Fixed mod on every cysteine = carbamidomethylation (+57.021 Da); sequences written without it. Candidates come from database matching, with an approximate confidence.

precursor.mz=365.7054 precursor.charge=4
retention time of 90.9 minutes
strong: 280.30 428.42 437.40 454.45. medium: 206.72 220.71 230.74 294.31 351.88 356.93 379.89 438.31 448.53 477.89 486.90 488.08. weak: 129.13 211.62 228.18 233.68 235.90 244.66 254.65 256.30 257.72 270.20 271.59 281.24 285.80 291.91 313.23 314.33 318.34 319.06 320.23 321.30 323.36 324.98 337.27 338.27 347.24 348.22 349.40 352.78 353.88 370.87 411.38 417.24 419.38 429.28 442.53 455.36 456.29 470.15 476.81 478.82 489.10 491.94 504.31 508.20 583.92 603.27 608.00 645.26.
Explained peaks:
508.20  y4
379.89  y6^2+
437.40  y7^2+
486.90  y8^2+
454.45  y11^3+
356.93  b3
583.92  b10^2+
477.89  y8-H2O^2+
294.31  b5^2+ or y2
351.88  b6^2+ or b9^3+
Peptide: VKEMVDLHTLFK
Estimated probability: 99%
Calculated monoisotopic mass: 1458.7905 Da | Mass error: +1.4 ppm | Cleavages seen: 7 of 11 | Order taken from the database: K2-E3, L7-H8, T9-L10, F11-K12

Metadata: The analysed material came from Magallana gigas. Conditions of this sample: material: gill mitochondria; extract: phosphoprotein-enriched mitochondrial proteins. The protein sample was treated with trypsin for digestion. How were the ions fragmented? By CID. MS2 resolution: low (0.5 m/z tolerance).